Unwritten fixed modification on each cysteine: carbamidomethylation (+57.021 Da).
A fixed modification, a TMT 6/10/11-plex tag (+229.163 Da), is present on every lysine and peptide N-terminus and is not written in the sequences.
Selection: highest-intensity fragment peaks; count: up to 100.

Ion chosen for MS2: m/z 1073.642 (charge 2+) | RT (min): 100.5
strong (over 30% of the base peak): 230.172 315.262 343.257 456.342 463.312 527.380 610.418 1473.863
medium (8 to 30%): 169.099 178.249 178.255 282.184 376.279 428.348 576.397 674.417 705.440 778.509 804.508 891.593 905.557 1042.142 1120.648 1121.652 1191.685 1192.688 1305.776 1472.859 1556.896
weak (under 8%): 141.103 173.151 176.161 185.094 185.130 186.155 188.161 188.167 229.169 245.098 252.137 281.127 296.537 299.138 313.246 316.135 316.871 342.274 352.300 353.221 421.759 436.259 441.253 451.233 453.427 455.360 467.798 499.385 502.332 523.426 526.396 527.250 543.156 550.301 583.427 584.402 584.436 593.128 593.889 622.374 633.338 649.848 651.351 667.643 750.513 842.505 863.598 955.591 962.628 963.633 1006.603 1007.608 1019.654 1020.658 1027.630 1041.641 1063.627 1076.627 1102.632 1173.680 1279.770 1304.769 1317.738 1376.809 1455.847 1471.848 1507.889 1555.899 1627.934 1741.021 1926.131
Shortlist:
  ILAM(+15.99)PALAGGTTVELSK: very high
PTMs: oxidation on M4
Chemical formula: C90[13C]8H170N20[15N]2O28S
Calculated monoisotopic mass: 2145.2485 Da
Intensity explained: 75%
Backbone bonds with an ion: 15 of 16
Protein: NADH-quinone oxidoreductase subunit J (Dhaf_3745, B8FRK1)
Protein positions: 119-135
Neutral mass: 2145.269 Da
Order not fixed by the main ion series: P5-A6
Annotated peaks: 376.279 = y1+; 463.312 = y2+; 576.397 = y3+; 705.440 = y4+; 804.508 = y5+; 905.557 = y6+; 1006.603 = y7+; 1063.627 = y8+; 1120.648 = y9+; 1191.685 = y10+; 1304.769 = y11+; 1472.859 = y13+; 343.257 = b1+; 456.342 = b2+; 527.380 = b3+; 674.417 = b4+; 842.505 = b6+; 955.591 = b7+; 1102.632 = y9-H2O+; 1173.680 = y10-H2O+; 1455.847 = y13-NH3+; 1555.899 = y14-CH4SO+; 610.418 = b4-CH4SO+; 778.509 = b6-CH4SO+; 891.593 = b7-CH4SO+; 962.628 = b8-CH4SO+; 1019.654 = b9-CH4SO+; 315.262 = a1+; 428.348 = a2+; 499.385 = a3+; 1041.641 = parent-CH4SO++; 141.103 = int. PA-CO; 169.099 = int. PA; 185.130 = int. LA; 245.098 = int. M(+15.99)P; 282.184 = int. PAL; 316.135 = int. AM(+15.99)P; 353.221 = int. PALA; 230.172 = cleaved tag; 963.633 = b8-CH4SO+ isotope; 1121.652 = y9+ isotope; 1192.688 = y10+ isotope; 1305.776 = y11+ isotope

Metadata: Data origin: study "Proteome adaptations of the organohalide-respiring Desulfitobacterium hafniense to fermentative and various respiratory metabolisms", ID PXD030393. Taxon: Desulfitobacterium hafniense DCB-2. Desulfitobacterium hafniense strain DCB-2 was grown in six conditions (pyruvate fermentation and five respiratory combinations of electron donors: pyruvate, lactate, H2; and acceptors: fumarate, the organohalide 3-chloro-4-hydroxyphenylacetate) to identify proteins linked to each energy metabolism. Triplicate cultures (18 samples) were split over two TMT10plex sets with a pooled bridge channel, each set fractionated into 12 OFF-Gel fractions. Sample details: strain: DCB-2; material: cells; extract: OFF-Gel peptide fraction; fraction: 07. Digestion: trypsin. The instrument was Orbitrap Fusion Lumos, and the fragmentation method was HCD.